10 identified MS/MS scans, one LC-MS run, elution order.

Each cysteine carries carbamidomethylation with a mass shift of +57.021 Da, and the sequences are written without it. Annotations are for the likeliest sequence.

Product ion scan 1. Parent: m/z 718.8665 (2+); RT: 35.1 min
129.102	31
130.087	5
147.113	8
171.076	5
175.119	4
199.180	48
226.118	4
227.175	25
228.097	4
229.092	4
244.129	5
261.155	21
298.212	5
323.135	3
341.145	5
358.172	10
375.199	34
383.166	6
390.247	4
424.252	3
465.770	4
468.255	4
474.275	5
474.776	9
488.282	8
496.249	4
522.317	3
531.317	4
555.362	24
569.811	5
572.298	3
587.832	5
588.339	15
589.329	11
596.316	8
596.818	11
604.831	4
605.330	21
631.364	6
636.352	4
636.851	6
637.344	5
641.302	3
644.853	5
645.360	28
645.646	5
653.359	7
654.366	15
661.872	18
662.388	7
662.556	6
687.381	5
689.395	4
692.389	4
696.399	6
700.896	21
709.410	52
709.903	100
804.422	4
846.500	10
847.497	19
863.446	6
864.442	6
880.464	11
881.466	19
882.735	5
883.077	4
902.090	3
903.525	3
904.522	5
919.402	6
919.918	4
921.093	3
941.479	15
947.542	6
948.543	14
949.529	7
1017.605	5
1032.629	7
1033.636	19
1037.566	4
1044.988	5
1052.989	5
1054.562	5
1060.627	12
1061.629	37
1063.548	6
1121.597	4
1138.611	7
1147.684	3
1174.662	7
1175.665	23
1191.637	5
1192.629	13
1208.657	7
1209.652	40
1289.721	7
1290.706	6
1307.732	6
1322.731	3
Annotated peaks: 175.119 (y1+) | 390.247 (y3+) | 689.395 (y6+) | 804.422 (y7+) | 941.479 (y8+) | 1054.562 (y9+) | 1191.637 (y10+) | 596.316 (y10++) | 383.166 (b4+) | 496.249 (b5+) | 228.097 (b3-H2O+) | 468.255 (a5+) | 596.818 (y10++ isotope)
Proposed peptide: SGTHIHDAIDSKR (0.90)
Monoisotopic mass: 1435.7168 Da
Error: +1.2 ppm
Matched intensity: 7%
Protein: Na(+)-translocating NADH-quinone reductase subunit B (nqrB, A0A414LKS8)
Taxon: Bacteroides intestinalis
Measured neutral mass: 1435.718 Da
Probably mixed in: IIATRPGHTINNK (2+, m/z 717.91): 147.113 (y1+) | 227.175 (b2+) | 261.155 (y2+) | 298.212 (b3+) | 375.199 (y3+) | 488.282 (y4+) | 555.362 (b5+) | 589.329 (y5+) | 846.500 (b8+) | 880.464 (y8+) | 947.542 (b9+) | 1060.627 (b10+) | 1174.662 (b11+) | 1208.657 (y11+)

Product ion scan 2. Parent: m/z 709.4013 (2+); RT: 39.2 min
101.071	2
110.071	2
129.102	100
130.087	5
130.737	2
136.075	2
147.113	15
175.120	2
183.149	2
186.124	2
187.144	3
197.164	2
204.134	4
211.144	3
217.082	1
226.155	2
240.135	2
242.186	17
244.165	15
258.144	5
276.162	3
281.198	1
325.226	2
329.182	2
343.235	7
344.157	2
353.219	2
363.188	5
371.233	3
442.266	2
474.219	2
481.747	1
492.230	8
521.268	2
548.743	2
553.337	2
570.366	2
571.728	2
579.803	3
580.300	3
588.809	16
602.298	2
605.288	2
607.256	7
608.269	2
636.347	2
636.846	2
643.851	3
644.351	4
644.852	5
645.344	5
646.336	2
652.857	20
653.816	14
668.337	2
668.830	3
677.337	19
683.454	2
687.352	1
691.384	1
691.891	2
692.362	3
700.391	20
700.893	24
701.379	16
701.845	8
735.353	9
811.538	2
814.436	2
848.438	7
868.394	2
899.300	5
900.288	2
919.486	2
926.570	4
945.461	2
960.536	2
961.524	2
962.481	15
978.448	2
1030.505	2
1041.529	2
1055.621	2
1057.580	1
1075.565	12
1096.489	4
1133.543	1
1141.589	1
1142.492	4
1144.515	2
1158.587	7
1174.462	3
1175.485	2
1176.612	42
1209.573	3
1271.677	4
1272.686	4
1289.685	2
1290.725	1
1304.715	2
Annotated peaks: 147.113 (y1+) | 363.188 (y3+) | 492.230 (y4+) | 607.256 (y5+) | 735.353 (y6+) | 848.438 (y7+) | 962.481 (y8+) | 481.747 (y8++) | 1075.565 (y9+) | 1176.612 (y10+) | 588.809 (y10++) | 1304.715 (y11+) | 652.857 (y11++) | 242.186 (b2+) | 343.235 (b3+) | 570.366 (b5+) | 683.454 (b6+) | 811.538 (b7+) | 926.570 (b8+) | 1055.621 (b9+) | 1271.677 (b11+) | 636.347 (b11++) | 129.102 (y1-H2O+) | 130.087 (y1-NH3+) | 258.144 (y2-H2O+) | 474.219 (y4-H2O+) | 945.461 (y8-NH3+) | 579.803 (y10-H2O++) | 580.300 (y10-NH3++) | 643.851 (y11-H2O++) | 644.351 (y11-NH3++) | 325.226 (b3-H2O+) | 553.337 (b5-NH3+) | 700.391 (p-H2O++) | 700.893 (p-NH3++) | 217.082 (int ES) | 329.182 (int TLN) | 442.266 (int TLNL) | 636.846 (b11++ isotope) | 644.852 (y11-NH3++ isotope) | 1272.686 (b11+ isotope)
Proposed peptide: IKTLNLKDESEK (0.99)
Monoisotopic mass: 1416.7824 Da
Error: +4.0 ppm
Matched intensity: 67%
Measured neutral mass: 1416.788 Da

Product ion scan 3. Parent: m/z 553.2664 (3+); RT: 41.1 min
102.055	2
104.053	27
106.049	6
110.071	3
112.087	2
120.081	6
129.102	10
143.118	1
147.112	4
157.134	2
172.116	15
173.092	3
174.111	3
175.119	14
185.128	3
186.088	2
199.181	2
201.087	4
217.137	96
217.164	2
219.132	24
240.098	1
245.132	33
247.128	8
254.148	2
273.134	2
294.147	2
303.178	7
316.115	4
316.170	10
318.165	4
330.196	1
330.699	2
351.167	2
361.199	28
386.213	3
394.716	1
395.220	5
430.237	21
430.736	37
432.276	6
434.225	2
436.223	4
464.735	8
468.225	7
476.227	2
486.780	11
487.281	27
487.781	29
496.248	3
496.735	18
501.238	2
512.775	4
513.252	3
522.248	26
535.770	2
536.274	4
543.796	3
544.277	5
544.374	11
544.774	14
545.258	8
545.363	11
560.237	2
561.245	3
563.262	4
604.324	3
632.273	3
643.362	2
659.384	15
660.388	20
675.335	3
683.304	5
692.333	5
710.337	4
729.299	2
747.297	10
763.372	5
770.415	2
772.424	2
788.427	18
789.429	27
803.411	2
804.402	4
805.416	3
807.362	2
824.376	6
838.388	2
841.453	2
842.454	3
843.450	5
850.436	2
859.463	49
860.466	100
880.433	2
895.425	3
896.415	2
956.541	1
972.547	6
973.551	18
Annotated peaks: 147.112 (y1+) | 434.225 (y4+) | 563.262 (y5+) | 710.337 (y6+) | 824.376 (y7+) | 895.425 (y8+) | 692.333 (b7+) | 763.372 (b8+) | 129.102 (y1-H2O+) | 545.258 (y5-H2O+) | 273.134 (y5-H2O++) | 807.362 (y7-NH3+) | 120.081 (b3-H2O++) | 102.055 (Imm-E)
Proposed peptide: AKGYASNAANFEDTAK (0.90)
Monoisotopic mass: 1656.7744 Da
Error: +1.8 ppm
Matched intensity: 6%
Measured neutral mass: 1656.777 Da
Probably mixed in: MLAEDLKQR (2+, m/z 552.30): 175.119 (y1+) | 245.132 (b2+) | 303.178 (y2+) | 316.170 (b3+) | 560.237 (b5+) | 659.384 (y5+) | 788.427 (y6+) | 859.463 (y7+) | 972.547 (y8+)

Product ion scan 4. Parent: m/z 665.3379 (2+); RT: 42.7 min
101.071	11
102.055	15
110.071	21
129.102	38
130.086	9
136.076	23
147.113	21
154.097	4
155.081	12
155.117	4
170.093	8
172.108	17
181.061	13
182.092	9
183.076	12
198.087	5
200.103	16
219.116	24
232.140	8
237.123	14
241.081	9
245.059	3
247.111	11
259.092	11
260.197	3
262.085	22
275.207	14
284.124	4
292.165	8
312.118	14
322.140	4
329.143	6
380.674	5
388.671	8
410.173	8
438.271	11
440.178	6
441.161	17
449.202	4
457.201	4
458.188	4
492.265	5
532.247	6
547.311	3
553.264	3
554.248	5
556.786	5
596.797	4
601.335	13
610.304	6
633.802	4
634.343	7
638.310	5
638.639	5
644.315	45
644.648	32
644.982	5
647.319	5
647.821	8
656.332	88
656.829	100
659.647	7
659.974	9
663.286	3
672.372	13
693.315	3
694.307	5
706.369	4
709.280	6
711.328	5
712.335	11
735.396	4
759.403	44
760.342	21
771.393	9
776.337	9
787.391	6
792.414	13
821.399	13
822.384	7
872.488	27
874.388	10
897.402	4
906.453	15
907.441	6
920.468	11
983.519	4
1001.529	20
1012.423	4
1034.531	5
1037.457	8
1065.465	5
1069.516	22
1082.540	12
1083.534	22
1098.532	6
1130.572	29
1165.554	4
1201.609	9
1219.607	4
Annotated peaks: 147.113 (y1+) | 275.207 (y2+) | 438.271 (y3+) | 601.335 (y4+) | 672.372 (y5+) | 759.403 (y6+) | 872.488 (y7+) | 1001.529 (y8+) | 1130.572 (y9+) | 1201.609 (y10+) | 200.103 (b2+) | 329.143 (b3+) | 458.188 (b4+) | 129.102 (y1-H2O+) | 130.086 (y1-NH3+) | 983.519 (y8-H2O+) | 492.265 (y8-H2O++) | 556.786 (y9-H2O++) | 182.092 (b2-H2O+) | 183.076 (b2-NH3+) | 312.118 (b3-NH3+) | 440.178 (b4-H2O+) | 441.161 (b4-NH3+) | 553.264 (b5-H2O+) | 554.248 (b5-NH3+) | 711.328 (b7-H2O+) | 874.388 (b8-H2O+) | 1037.457 (b9-H2O+) | 1165.554 (b10-H2O+) | 101.071 (a1+) | 172.108 (a2+) | 656.332 (p-H2O++) | 656.829 (p-NH3++) | 241.081 (int EE-H2O) | 259.092 (int EE) | 292.165 (int YK) | 322.140 (int SAY) | 102.055 (Imm-E) | 136.076 (Imm-Y)
Proposed peptide: QAEELSAYYKK (0.99)
Monoisotopic mass: 1328.6612 Da
Error: +0.0 ppm
Matched intensity: 54%
Measured neutral mass: 1328.661 Da
Probably mixed in: NRGVVM[Oxidation]NPVDHPMGGGEGR (3+, m/z 665.65): 232.140 (y2+) | 532.247 (y6+) | 663.286 (y7+) | 760.342 (y8+) | 787.391 (b7+) | 897.402 (y9+) | 1012.423 (y10+) | 1098.532 (b10+)

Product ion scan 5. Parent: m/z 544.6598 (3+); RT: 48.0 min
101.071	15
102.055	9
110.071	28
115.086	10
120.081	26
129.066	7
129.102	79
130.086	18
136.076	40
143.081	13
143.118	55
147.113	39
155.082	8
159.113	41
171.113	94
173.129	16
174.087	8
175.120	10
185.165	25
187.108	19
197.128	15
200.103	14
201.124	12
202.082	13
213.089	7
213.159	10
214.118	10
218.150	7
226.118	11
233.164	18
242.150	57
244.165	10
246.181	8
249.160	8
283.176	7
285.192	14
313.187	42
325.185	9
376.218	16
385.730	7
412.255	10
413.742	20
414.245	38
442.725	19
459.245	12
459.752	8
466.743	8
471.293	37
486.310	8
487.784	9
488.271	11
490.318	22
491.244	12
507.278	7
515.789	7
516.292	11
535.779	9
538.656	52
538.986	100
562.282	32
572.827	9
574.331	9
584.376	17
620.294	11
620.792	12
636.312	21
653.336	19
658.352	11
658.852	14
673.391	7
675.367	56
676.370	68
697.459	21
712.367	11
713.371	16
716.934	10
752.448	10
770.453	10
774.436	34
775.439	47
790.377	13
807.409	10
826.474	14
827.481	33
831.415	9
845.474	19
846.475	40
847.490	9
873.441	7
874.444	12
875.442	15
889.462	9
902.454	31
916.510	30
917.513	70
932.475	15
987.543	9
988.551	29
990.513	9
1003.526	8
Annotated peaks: 147.113 (y1+) | 246.181 (y2+) | 471.293 (y4+) | 584.376 (y5+) | 697.459 (y6+) | 490.318 (y9++) | 716.934 (y13++) | 752.448 (y14++) | 200.103 (b2+) | 653.336 (b6+) | 807.409 (b8+) | 129.102 (y1-H2O+) | 130.086 (y1-NH3+) | 636.312 (b6-NH3+) | 790.377 (b8-NH3+) | 515.789 (b10-H2O++) | 572.827 (b11-NH3++) | 101.071 (a1+) | 538.656 (p-H2O+++) | 538.986 (p-NH3+++) | 283.176 (int PGK) | 325.185 (int PQV) | 102.055 (Imm-E)
Proposed peptide: QAARPEPGKLLPQVK (0.99)
Monoisotopic mass: 1630.9519 Da
Error: +3.5 ppm
Matched intensity: 26%
Measured neutral mass: 1630.958 Da
Probably mixed in: VAAAVLADGTAK (2+, m/z 543.81): 171.113 (b2+) | 218.150 (y2+) | 242.150 (b3+) | 313.187 (b4+) | 376.218 (y4+) | 412.255 (b5+) | 491.244 (y5+) | 562.282 (y6+) | 675.367 (y7+) | 774.436 (y8+) | 845.474 (y9+) | 916.510 (y10+) | 987.543 (y11+)

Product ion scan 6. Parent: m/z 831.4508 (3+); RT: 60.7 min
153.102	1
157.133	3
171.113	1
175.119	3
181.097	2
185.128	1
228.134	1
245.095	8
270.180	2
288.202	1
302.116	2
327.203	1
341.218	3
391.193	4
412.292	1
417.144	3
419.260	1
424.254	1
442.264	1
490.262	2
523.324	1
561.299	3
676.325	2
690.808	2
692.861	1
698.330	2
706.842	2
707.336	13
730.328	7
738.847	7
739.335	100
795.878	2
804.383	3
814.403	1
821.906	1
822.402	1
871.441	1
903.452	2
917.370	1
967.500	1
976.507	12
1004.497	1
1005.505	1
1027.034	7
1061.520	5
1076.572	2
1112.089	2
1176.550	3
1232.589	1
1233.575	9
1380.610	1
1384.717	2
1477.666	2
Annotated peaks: 419.260 (y4+) | 1384.717 (y13+) | 692.861 (y13++) | 821.906 (y15++) | 871.441 (y16++) | 976.507 (y18++) | 1027.034 (y19++) | 1076.572 (y20++) | 1112.089 (y21++) | 171.113 (b2+) | 270.180 (b3+) | 341.218 (b4+) | 967.500 (y18-H2O++) | 153.102 (b2-H2O+) | 523.324 (b6-H2O+) | 822.402 (y15++ isotope)
Proposed peptide: LGVAVTPLVEEPGDTQRPVDKSGK (0.90)
Monoisotopic mass: 2491.3282 Da
Error: +0.9 ppm
Matched intensity: 17%
Measured neutral mass: 2491.331 Da
Probably mixed in: ALPM[Oxidation]GNGTVQDAVTDR (2+, m/z 830.90): 175.119 (y1+) | 185.128 (b2+) | 391.193 (y3+) | 490.262 (y4+) | 561.299 (y5+) | 676.325 (y6+) | 804.383 (y7+) | 903.452 (y8+) | 1004.497 (y9+) | 1061.520 (y10+) | 1232.589 (y12+)

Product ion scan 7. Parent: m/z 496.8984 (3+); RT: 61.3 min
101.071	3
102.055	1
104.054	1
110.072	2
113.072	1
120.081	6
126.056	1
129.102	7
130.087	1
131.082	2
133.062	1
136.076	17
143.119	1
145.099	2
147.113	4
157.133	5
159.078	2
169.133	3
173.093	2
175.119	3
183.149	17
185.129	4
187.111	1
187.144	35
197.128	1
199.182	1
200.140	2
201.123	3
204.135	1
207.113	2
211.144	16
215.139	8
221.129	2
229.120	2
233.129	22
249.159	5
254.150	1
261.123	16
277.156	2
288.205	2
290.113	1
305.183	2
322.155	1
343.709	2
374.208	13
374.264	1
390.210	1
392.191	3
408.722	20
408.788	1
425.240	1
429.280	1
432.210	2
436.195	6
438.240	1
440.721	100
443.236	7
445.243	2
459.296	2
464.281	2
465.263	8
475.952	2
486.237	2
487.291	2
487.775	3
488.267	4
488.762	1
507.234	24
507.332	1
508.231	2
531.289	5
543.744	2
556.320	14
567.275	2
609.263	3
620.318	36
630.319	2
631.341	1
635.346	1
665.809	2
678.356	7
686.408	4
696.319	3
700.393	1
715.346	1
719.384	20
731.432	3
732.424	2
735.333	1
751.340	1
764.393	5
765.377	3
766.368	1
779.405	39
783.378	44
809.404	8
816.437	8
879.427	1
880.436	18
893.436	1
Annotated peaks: 147.113 (y1+) | 204.135 (y2+) | 305.183 (y3+) | 735.333 (y6+) | 486.237 (y8++) | 543.744 (y9++) | 609.263 (y10++) | 665.809 (y11++) | 159.078 (b2+) | 129.102 (y1-H2O+) | 130.087 (y1-NH3+) | 187.111 (y2-NH3+) | 254.150 (b3-H2O+) | 131.082 (a2+) | 102.055 (Imm-E) | 104.054 (Imm-M) | 110.072 (Imm-H)
Proposed peptide: GTLMDVHEWDTGK (0.90)
Monoisotopic mass: 1487.6715 Da
Error: +1.3 ppm
Matched intensity: 5%
Measured neutral mass: 1487.673 Da
Probably mixed in: LPYLANM[Oxidation]R (2+, m/z 497.26): 175.119 (y1+) | 211.144 (b2+) | 322.155 (y2+) | 374.208 (b3+) | 436.195 (y3+) | 487.291 (b4+) | 507.234 (y4+) | 620.318 (y5+) | 880.436 (y7+)

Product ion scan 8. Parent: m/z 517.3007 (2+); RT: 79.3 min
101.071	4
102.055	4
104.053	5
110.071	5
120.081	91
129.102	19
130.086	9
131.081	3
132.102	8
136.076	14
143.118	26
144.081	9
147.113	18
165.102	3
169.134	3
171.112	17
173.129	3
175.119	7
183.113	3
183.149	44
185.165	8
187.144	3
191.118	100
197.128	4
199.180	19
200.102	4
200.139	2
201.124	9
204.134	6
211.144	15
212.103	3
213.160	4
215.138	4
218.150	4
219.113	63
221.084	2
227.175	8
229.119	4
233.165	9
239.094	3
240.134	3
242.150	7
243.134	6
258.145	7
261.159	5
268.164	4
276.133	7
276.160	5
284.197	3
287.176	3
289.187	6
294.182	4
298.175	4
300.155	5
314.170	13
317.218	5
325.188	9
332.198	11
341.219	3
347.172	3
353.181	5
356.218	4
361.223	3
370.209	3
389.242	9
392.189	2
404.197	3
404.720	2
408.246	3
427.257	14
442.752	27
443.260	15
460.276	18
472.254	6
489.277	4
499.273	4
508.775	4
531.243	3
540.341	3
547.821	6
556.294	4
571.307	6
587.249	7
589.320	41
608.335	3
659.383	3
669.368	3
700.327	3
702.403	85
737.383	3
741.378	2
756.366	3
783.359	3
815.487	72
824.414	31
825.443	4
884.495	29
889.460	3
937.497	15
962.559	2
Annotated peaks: 147.113 (y1+) | 389.242 (y3+) | 460.276 (y4+) | 589.320 (y5+) | 702.403 (y6+) | 815.487 (y7+) | 408.246 (y7++) | 962.559 (y8+) | 219.113 (b2+) | 332.198 (b3+) | 129.102 (y1-H2O+) | 130.086 (y1-NH3+) | 258.145 (y2-H2O+) | 571.307 (y5-H2O+) | 191.118 (a2+) | 199.180 (int II-CO) | 215.138 (int IE-CO) | 227.175 (int II) | 233.165 (int FI-CO) | 243.134 (int IE) | 261.159 (int FI) | 314.170 (int IEA) | 356.218 (int IIE) | 427.257 (int IIEA) | 102.055 (Imm-E) | 120.081 (Imm-F)
Proposed peptide: AFIIEALEK (0.99)
Monoisotopic mass: 1032.5855 Da
Error: +1.3 ppm
Matched intensity: 56%
Protein: Shikimate kinase (aroK, A0A414LE13)
Taxon: Bacteroides intestinalis
Measured neutral mass: 1032.587 Da

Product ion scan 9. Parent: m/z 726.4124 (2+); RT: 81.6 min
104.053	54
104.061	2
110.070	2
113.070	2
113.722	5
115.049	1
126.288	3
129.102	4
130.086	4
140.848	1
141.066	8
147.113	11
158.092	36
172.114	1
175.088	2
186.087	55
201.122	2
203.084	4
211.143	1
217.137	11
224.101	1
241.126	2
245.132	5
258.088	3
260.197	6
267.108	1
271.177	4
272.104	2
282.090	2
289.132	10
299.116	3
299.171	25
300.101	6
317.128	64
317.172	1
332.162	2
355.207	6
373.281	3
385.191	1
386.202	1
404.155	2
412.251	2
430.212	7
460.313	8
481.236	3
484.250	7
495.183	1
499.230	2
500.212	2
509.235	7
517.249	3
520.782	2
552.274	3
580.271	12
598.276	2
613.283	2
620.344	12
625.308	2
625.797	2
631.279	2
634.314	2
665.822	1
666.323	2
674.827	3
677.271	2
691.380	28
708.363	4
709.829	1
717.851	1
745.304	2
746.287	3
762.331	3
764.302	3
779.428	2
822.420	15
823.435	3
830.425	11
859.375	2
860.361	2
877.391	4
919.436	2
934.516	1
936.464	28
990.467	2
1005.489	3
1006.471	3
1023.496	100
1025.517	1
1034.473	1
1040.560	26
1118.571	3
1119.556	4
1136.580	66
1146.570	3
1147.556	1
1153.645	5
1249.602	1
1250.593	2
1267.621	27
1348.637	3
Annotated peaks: 147.113 (y1+) | 830.425 (y7+) | 1040.560 (y9+) | 520.782 (y9++) | 1153.645 (y10+) | 186.087 (b2+) | 299.171 (b3+) | 412.251 (b4+) | 129.102 (y1-H2O+) | 130.086 (y1-NH3+) | 158.092 (a2+) | 271.177 (a3+)
Proposed peptide: NALLPLPQTEIDK (0.90)
Monoisotopic mass: 1450.8031 Da
Error: +4.9 ppm
Matched intensity: 23%
Measured neutral mass: 1450.810 Da
Probably mixed in: NAMLSNMACSLIK (2+, m/z 726.85): 260.197 (y2+) | 317.128 (b3+) | 373.281 (y3+) | 430.212 (b4+) | 460.313 (y4+) | 620.344 (y5+) | 691.380 (y6+) | 762.331 (b7+) | 822.420 (y7+) | 936.464 (y8+) | 1023.496 (y9+) | 1136.580 (y10+) | 1267.621 (y11+)

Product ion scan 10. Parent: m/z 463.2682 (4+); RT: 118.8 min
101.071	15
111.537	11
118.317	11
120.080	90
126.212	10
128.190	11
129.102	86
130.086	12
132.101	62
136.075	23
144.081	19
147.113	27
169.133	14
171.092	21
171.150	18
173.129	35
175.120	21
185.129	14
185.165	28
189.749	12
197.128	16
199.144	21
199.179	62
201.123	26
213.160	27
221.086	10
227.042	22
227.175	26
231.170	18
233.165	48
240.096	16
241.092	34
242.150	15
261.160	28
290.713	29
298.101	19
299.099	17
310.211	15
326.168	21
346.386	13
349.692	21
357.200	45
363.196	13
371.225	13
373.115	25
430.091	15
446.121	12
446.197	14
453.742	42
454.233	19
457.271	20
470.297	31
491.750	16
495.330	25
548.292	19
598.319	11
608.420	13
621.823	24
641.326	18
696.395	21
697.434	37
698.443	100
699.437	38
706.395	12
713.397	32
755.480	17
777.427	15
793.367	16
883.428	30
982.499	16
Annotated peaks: 147.113 (y1+) | 641.326 (y5+) | 883.428 (y7+) | 982.499 (y8+) | 491.750 (y8++) | 548.292 (y9++) | 621.823 (y10++) | 495.330 (b5+) | 608.420 (b6+) | 755.480 (b7+) | 129.102 (y1-H2O+) | 130.086 (y1-NH3+) | 101.071 (Imm-Q) | 120.080 (Imm-F)
Proposed peptide: LGKPVIFLVNQLDHEK (0.90)
Monoisotopic mass: 1849.0462 Da
Error: -1.3 ppm
Matched intensity: 23%
Measured neutral mass: 1849.044 Da

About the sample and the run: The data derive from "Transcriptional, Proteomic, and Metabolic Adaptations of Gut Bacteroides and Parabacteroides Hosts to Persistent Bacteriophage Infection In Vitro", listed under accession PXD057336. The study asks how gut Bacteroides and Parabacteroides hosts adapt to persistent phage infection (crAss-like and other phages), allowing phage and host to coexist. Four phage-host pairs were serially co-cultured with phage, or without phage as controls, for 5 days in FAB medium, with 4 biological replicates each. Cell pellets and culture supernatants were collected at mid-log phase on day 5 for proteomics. Proteolysis: trypsin. Instrument: Orbitrap Exploris 480, HCD.